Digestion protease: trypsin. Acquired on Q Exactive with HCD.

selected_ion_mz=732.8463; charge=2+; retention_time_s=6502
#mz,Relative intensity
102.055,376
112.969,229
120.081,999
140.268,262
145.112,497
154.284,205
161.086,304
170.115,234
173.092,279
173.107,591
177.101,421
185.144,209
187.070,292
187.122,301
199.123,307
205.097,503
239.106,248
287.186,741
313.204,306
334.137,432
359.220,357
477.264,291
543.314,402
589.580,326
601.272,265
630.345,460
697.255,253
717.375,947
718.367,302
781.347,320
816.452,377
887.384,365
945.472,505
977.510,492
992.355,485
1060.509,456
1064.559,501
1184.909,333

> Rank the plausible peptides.
1) FGEADEVSSPDALK (near certain, 99%)

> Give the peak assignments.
[(102.055, "immonium E"), (120.081, "immonium F"), (177.101, "a2"), (205.097, "b2"), (334.137, "b3"), (543.314, "y5"), (630.345, "y6"), (717.375, "y7"), (816.452, "y8"), (945.472, "y9"), (1060.509, "y10")]

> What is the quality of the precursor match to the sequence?
The calculated value is m/z 732.8463, and the resulting error is 0.0 ppm.

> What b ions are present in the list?
b2 and b3.

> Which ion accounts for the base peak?
The annotation at m/z 120.081 is immonium F, which stands for the immonium ion of phenylalanine.

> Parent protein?
Uncharacterized protein (LOC112275855, A0A2K1IJK1), residues 5 to 18.